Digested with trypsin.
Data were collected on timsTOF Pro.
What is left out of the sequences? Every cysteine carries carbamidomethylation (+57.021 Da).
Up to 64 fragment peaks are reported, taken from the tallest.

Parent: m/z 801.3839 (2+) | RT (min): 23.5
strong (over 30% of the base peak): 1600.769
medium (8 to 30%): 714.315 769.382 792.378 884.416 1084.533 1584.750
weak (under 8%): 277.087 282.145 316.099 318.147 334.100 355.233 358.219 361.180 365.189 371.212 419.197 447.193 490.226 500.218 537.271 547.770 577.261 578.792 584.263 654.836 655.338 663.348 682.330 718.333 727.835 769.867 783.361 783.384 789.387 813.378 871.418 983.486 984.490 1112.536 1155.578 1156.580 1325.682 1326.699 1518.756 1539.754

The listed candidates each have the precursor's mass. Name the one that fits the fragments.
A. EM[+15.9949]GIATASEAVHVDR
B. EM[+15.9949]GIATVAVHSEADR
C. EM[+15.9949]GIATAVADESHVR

Answer: B
The number of matched b and y ions is 8 for A, 16 for B and 10 for C.

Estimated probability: 0.99
Annotated peaks: p-CH4SO^2+ = 769.382 | y6 = 714.315 | y8 = 884.416 | y10 = 1084.533 | p-H2O^2+ = 792.378 | y7 = 813.378 | y5 = 577.261 | b3-H2O = 316.099 | y9 isotope = 984.490 | y9 = 983.486 | a4 = 419.197 | y13^2+ = 663.348 | y11 = 1155.578 | int(M[+15.9949]GI) = 318.147 | b5-H2O = 500.218 | b11 = 1112.536 | b7 = 718.333 | y3 = 361.180 | b11-H2O^2+ = 547.770 | y4 = 490.226 | y13-NH3^2+ isotope = 655.338 | b8 = 789.387 | y13 = 1325.682 | b4 = 447.193 | y13-NH3^2+ = 654.836 | b2 = 277.087